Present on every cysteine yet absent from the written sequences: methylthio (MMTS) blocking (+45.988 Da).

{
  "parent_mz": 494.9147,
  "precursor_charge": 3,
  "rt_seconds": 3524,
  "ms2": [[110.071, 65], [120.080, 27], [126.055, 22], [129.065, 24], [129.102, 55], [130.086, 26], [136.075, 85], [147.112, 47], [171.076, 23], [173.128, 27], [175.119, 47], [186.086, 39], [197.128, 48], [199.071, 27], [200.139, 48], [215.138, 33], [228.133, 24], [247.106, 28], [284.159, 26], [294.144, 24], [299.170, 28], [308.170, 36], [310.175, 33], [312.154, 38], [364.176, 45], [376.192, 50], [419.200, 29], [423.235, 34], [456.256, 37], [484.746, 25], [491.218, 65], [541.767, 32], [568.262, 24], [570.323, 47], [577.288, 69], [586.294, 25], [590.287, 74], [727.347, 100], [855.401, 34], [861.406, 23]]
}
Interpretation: ESIANLQHVDSNR (near certain, 99%)
Elemental formula: C60H99N21O23; Theoretical neutral mass: 1481.7223 Da; Matched intensity: 53%; Bond coverage: 9 of 12; Protein match: Nonsense-mediated mRNA decay protein 5 (NMD5, P46970); Position in protein: 1014-1026; Neutral mass: 1481.722 Da; Order not shown by the fragments: E1-I3, S11-N12
Fragment ions: 727.347 is y6, 590.287 is y5, 577.288 is y10++, 110.071 is Imm-H, 491.218 is y4, 376.192 is y3, 200.139 is internal-NL-CO, 175.119 is y1, 364.176 is y6++, 186.086 is internal-AN, 312.154 is b3-H2O, 855.401 is y7, 541.767 is y9++, 419.200 is y7-H2O++, 299.170 is internal-IAN, 199.071 is b2-H2O, 484.746 is y8++, 228.133 is internal-NL

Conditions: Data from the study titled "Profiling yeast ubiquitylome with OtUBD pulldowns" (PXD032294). organism=Saccharomyces cerevisiae. Yeast grown in YPD to mid-log phase and lysed by cryogrinding with NEM. Lysate was native or urea-denatured, then pulled down with OtUBD or control resin and eluted with glycine pH 2.5. Proteins were MMTS-alkylated, trypsin-digested and analysed by LC-MS/MS on a Q Exactive. Conditions of this sample: material: whole cell lysate, affinity pulldown eluate; medium: YPD; time: mid-exponential phase. Protease used: trypsin. Run on Q Exactive.